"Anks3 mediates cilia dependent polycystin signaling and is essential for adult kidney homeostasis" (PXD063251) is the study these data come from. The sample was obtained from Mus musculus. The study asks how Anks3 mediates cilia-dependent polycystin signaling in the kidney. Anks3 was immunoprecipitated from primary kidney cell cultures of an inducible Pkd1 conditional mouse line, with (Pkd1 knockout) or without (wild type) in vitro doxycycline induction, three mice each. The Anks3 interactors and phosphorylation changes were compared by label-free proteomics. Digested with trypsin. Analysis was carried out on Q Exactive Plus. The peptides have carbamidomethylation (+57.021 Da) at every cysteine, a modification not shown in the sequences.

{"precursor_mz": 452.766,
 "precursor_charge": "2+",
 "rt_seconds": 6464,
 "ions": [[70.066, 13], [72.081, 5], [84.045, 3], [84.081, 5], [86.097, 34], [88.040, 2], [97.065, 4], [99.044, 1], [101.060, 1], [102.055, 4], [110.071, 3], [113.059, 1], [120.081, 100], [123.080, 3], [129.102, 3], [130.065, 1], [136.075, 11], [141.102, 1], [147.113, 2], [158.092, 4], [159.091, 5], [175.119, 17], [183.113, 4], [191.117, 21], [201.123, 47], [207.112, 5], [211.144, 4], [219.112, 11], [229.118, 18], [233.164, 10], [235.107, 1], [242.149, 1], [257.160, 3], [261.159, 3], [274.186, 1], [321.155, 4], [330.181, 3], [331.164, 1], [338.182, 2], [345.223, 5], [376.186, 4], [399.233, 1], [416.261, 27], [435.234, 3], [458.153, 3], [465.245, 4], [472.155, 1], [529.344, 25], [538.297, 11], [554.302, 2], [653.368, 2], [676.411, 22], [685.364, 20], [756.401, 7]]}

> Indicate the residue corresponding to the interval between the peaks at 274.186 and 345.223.
The gap equals 71.037 and corresponds to alanine (A), which has a residue mass of 71.037.

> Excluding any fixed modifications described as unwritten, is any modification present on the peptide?
Modifications to report: none.

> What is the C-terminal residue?
R = arginine.

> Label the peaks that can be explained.
y(1) +R 175.119 | y(2) +V 274.186 | y(3) +A 345.223 | y(4) +A 416.261 | y(5) +L 529.344 | y(6) +F 676.411 | b(2) +DL 229.118 | b(3) +F 376.186 | y(1)-17 158.092 | y(2)-17 257.160 | y(4)-17 399.233 | a(1) 88.040 | a(2) 201.123 | int(LF-28) 233.164 | int(AAV) 242.149 | int(LF) 261.159 | imm V 72.081 | imm L/I 86.097 | imm F 120.081

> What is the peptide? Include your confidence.
DLFLAAVR - very strong

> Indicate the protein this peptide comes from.
Peroxisomal targeting signal 1 receptor (Pex5, O09012), residues 473 to 480.

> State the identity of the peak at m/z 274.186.
m/z 274.186 corresponds to y(2), i.e. the last 2 residues (VR), charge 1+.

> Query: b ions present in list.
b2 and b3.